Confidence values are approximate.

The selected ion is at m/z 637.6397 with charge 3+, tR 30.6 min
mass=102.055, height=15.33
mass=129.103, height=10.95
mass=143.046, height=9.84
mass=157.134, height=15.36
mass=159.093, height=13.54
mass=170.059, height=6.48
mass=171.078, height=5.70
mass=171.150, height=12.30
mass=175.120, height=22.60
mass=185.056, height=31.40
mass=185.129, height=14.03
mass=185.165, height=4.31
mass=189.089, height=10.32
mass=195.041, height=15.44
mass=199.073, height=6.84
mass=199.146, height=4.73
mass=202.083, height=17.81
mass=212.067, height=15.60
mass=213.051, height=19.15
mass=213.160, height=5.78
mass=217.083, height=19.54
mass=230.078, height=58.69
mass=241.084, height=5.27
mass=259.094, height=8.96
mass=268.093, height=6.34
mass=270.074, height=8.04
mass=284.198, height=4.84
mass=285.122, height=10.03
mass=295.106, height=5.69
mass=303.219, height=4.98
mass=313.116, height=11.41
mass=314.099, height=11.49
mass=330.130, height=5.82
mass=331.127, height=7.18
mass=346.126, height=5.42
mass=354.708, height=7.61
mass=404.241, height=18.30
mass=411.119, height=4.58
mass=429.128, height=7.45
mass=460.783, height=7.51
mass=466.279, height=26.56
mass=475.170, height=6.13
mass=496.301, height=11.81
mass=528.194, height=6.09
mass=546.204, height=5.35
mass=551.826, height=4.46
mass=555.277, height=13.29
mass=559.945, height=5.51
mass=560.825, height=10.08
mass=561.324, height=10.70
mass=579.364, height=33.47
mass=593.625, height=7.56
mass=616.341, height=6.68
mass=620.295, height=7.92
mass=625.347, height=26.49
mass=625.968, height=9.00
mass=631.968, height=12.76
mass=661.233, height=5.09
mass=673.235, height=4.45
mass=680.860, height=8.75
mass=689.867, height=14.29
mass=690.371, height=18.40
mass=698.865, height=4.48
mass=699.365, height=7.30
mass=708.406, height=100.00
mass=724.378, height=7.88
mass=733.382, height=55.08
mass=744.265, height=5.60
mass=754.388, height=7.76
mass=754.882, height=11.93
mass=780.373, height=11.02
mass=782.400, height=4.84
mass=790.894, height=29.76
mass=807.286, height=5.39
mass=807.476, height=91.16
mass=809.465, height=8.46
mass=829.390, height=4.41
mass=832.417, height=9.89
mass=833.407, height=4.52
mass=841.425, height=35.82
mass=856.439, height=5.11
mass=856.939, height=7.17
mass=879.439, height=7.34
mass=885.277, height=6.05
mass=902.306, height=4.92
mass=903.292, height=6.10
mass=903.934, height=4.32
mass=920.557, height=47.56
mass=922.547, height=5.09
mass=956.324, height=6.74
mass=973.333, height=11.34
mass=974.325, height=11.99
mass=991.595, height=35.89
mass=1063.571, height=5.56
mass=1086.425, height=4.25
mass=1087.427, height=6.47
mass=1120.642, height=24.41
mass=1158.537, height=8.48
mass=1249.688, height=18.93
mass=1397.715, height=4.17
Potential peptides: {"DNTDSEEEALVEIYKR": "99%"}
Modified residues: none | Elemental formula: C80H127N21O33 | Share of listed intensity explained: 74% | Bonds covered: 14 of 15 | Measured neutral mass: 1909.897 Da | Residues whose order the peaks leave open: D1-N2
Interpreted peaks:
ion	m/z
y1	175.120
y2	303.219
y3	466.279
y4	579.364
y5	708.406
y5++	354.708
y6	807.476
y6++	404.241
y7	920.557
y7++	460.783
y8	991.595
y8++	496.301
y9	1120.642
y9++	560.825
y10	1249.688
y10++	625.347
y11++	689.867
y12++	733.382
y13++	790.894
y14++	841.425
b2	230.078
b3	331.127
y10-H2O++	616.341
y11-H2O++	680.860
y12-H2O++	724.378
y14-H2O++	832.417
b2-H2O	212.067
b2-NH3	213.051
b3-H2O	313.116
b3-NH3	314.099
b4-NH3	429.128
b8-H2O	902.306
b8-NH3	903.292
b9-H2O	973.333
b9-NH3	974.325
b10-H2O	1086.425
a2	202.083
parent-NH3+++	631.968
int(AL-CO)	157.134
int(AL)	185.129
int(LV-CO)	185.165
int(TD-CO)	189.089
int(TD-H2O)	199.073
int(LV)	213.160
int(TD)	217.083
int(EE-H2O)	241.084
int(EE)	259.094
int(ALV)	284.198
int(EEA)	330.130
int(SEE)	346.126
int(SEEE)	475.170
imm(E)	102.055
y9++ isotope	561.324
y11++ isotope	690.371

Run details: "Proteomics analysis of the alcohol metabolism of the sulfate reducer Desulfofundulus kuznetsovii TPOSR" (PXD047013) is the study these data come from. Organism of origin: Desulfofundulus sp. TPOSR. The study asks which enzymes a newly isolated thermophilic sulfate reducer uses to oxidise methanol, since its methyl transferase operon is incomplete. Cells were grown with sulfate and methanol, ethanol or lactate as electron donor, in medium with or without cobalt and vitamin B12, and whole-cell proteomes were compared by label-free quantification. Recorded for this sample: strain: TPOSR (DSM 110707); genome: GCF_011393055.1; material: cells; treatment: lactate (20 mM) as electron donor; time: mid-exponential phase. Digestion of the proteins employed trypsin. The fragmentation method was HCD, and the measurements were made on Orbitrap Exploris 480.